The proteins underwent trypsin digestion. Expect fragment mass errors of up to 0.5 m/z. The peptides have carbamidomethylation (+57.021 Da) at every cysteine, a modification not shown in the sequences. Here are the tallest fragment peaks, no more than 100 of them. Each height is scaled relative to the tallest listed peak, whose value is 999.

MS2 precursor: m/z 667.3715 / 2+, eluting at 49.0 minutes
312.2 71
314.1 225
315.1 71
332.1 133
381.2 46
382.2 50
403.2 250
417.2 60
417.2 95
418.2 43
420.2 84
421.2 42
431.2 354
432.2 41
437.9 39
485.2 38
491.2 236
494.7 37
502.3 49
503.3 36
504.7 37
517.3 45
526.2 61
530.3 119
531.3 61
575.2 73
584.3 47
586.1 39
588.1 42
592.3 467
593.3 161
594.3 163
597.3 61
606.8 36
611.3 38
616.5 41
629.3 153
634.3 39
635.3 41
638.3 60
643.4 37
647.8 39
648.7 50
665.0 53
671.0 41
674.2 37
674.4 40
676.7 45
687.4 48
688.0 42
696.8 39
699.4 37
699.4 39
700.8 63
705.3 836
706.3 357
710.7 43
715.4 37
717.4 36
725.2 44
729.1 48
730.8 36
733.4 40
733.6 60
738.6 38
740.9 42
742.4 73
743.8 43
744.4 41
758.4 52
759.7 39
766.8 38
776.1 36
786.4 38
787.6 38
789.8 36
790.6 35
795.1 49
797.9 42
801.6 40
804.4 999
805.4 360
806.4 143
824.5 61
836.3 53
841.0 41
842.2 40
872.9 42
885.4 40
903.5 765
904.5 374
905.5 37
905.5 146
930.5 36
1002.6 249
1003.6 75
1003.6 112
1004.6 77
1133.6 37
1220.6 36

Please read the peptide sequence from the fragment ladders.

Precursor m/z 667.3715 at 2+ works out to 1332.728 Da neutral mass.

y ladder, starting at 19.018 for water plus a proton, read from the C-terminus:
y? 420.2: +401.2 = a gap, not read here
y? 491.2: +71.0 = A
y? 592.3: +101.1 = T
y? 705.3: +113.0 = L/I
y? 804.4: +99.1 = V
y? 903.5: +99.1 = V
y? 1002.6: +99.1 = V
y? 1133.6: +131.0 = M
y? 1220.6: +87.0 = S
From the end of the y ladder to the whole peptide (MH+): 113.1 = L/I

The b ions, taken from the N-terminus, build up from a proton (1.007):
b? 332.1: +331.1 = a gap, not read here
b? 431.2: +99.1 = V
b? 530.3: +99.1 = V
b? 629.3: +99.0 = V
b? 742.4: +113.1 = L/I

These singly charged ions give only part of the sequence: LSMVVVLTA(401.2 Da). Leu and Ile weigh the same, so both are written L.

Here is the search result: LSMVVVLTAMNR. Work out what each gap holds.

401.2 Da is MNR, whose residues add up to 401.185.
Calculated mass 1332.726 Da; observed 1332.728 Da.

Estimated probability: 99%
Marked peaks: 420.2 -> y3 +MNR | 491.2 -> y4 +A | 592.3 -> y5 +T | 705.3 -> y6 +L | 804.4 -> y7 +V | 903.5 -> y8 +V | 1002.6 -> y9 +V | 1133.6 -> y10 +M | 1220.6 -> y11 +S | 332.1 -> b3 +LSM | 431.2 -> b4 +V | 530.3 -> b5 +V | 629.3 -> b6 +V | 742.4 -> b7 +L | 575.2 -> y5-NH3 | 687.4 -> y6-H2O | 786.4 -> y7-H2O | 885.4 -> y8-H2O | 314.1 -> b3-H2O | 611.3 -> b6-H2O | 502.3 -> a5 | 432.2 -> b4+i | 593.3 -> y5+i | 706.3 -> y6+i | 805.4 -> y7+i | 904.5 -> y8+i | 1003.6 -> y9+i